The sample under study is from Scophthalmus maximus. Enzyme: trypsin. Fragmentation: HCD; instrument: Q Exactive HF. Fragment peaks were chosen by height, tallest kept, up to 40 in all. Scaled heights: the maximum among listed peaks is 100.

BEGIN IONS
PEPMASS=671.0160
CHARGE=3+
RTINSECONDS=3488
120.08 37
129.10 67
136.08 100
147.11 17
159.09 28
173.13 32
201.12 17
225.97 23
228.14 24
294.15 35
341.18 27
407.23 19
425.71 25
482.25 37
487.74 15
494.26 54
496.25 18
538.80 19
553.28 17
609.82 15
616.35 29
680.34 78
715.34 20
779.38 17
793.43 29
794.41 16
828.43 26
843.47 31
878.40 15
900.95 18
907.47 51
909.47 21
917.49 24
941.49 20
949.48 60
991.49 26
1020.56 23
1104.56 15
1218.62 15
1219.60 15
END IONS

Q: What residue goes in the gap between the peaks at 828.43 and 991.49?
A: It works out to 163.06, which fits tyrosine (Y) (residue mass 163.06).

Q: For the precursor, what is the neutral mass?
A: Multiplying (m/z − 1.00728) by 3 gives a neutral mass of 2010.026 Da.

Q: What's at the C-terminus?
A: Lysine, i.e. K.

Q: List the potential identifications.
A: IPDKPNYYLNLWSIM[Oxidation]K, 99%

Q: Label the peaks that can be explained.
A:
147.11	y1
294.15	y2
407.23	y3
494.26	y4
680.34	y5
793.43	y6
907.47	y7
1020.56	y8
900.95	y14^2
949.48	y15^2
828.43	b7
991.49	b8
496.25	b8^2
1104.56	b9
1218.62	b10
609.82	b10^2
129.10	y1-H2O
616.35	y5-CH4SO
843.47	y7-CH4SO
917.49	y15-CH4SO^2
487.74	b8-NH3^2
173.13	internal SI-CO
201.12	internal SI
228.14	internal LN
341.18	internal PDK
715.34	internal PDKPNY
136.08	Imm-Y
159.09	Imm-W

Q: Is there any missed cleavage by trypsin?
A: Count: 0.

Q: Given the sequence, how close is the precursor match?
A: The m/z calculates to 671.0168, so the error is -1.1 ppm.